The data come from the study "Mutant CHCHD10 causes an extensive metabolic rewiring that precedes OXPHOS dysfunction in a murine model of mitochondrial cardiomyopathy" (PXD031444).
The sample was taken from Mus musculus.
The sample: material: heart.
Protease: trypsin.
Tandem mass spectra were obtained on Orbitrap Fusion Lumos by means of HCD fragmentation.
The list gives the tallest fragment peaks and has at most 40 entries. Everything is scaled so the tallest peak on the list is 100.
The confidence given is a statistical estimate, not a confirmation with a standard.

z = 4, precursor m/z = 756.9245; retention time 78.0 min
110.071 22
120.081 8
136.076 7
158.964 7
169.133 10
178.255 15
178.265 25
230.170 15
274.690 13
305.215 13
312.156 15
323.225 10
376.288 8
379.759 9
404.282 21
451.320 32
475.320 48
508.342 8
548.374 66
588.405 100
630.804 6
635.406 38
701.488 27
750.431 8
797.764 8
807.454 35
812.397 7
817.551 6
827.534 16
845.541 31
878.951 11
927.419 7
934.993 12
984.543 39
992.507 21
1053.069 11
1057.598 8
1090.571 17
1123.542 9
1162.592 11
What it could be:
1. (tmtpro)-VALIGSPVDLTYRYDHLGDSPK(tmtpro) (0.99)
PTMs: a TMTpro tag on the N-terminus and a TMTpro tag on K22; Formula: C125[13C]14H220N30[15N]4O40; Monoisotopic mass: 3023.6577 Da; Mass error: +3.7 ppm; Bonds covered: 14 of 21; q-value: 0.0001; Protein match: NADH-ubiquinone oxidoreductase 75 kDa subunit, mitochondrial (Ndufs1, Q91VD9); Location: 429-450; Species: Mus musculus; Observed mass: 3023.669 Da; Stretches of unproven order: G5-S6, P7-V8, L10-D15
Labelled peaks: [(451.320, "y1"), (548.374, "y2"), (274.690, "y2++"), (635.406, "y3"), (750.431, "y4"), (807.454, "y5"), (1057.598, "y7"), (934.993, "y13++"), (992.507, "y14++"), (1090.571, "y16++"), (1162.592, "y18++"), (404.282, "b1"), (475.320, "b2"), (588.405, "b3"), (701.488, "b4"), (845.541, "b6"), (984.543, "b15++"), (1053.069, "b16++"), (827.534, "b6-H2O"), (376.288, "a1"), (817.551, "a6"), (312.156, "PVD internal"), (110.071, "immonium H"), (136.076, "immonium Y"), (305.215, "intact tag")]